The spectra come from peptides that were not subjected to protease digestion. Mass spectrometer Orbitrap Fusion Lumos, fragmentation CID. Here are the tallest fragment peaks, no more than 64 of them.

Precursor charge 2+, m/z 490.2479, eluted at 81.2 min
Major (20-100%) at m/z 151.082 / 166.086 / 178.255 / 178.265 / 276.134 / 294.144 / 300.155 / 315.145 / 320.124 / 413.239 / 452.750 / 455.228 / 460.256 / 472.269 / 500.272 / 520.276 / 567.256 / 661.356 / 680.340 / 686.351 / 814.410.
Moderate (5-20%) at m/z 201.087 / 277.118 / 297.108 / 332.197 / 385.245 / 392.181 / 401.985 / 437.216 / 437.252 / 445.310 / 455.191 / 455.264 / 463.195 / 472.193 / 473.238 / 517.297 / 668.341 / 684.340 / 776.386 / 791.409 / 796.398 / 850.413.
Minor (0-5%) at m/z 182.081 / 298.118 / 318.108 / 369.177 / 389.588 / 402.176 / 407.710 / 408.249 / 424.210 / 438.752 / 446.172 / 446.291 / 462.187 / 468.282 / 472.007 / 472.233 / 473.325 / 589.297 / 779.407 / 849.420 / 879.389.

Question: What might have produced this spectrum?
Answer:
1. AEVLSWQF - 0.99

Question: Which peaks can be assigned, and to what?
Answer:
166.086 → y1
201.087 → b2
276.134 → y2-H2O
277.118 → y2-NH3
294.144 → y2
300.155 → b3
385.245 → a4
402.176 → internal-SWQ
413.239 → b4
463.195 → y3-NH3
500.272 → b5
567.256 → y4
668.341 → b6-H2O
680.340 → y5
686.351 → b6
779.407 → y6
796.398 → b7-H2O
814.410 → b7

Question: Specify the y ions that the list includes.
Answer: y1, y2, y4, y5 and y6.

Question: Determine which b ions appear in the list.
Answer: b2, b3, b4, b5, b6 and b7.

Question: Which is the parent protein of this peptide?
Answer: Signal transducer and activator of transcription 3 (STAT3, P40763), residues 505 to 512.